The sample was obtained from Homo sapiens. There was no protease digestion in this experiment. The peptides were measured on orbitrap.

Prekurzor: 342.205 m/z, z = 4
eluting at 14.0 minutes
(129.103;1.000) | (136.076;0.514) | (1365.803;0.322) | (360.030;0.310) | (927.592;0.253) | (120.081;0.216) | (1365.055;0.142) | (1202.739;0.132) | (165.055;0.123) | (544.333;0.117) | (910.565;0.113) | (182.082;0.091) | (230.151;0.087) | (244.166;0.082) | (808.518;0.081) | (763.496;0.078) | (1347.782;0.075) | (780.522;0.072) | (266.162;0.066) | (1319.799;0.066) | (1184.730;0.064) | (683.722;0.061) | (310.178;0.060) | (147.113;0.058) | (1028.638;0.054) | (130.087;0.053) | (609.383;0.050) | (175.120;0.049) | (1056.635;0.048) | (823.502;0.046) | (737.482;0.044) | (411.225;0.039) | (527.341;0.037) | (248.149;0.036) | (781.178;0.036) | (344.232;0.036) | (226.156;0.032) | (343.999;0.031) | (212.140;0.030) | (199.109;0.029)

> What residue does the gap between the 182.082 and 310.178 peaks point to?
Measured gap 128.096 versus residue mass 128.095: a match to lysine (K).

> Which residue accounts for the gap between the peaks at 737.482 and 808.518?
The match is alanine (A): gap 71.036, residue mass 71.037.

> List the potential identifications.
HKSKKKAFTKY, 98%

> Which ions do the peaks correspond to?
182.082 y1, 310.178 y2, 411.225 y3, 266.162 b2, 609.383 b5, 737.482 b6, 808.518 b7, 1056.635 b9, 1184.730 b10, 248.149 b2-H2O, 780.522 a7, 1028.638 a9, 1365.803 precursor, 344.232 internal-KSK, 120.081 imm F, 136.076 imm Y

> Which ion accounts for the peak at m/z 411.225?
The peak at m/z 411.225 comes from y3, that is, the last 3 residues (TKY), charge 1+.

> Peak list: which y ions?
y1, y2 and y3.

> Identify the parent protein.
Large ribosomal subunit protein uL3 (RPL3, P39023), residues 123 to 133.

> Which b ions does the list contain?
b2, b5, b6, b7, b9 and b10.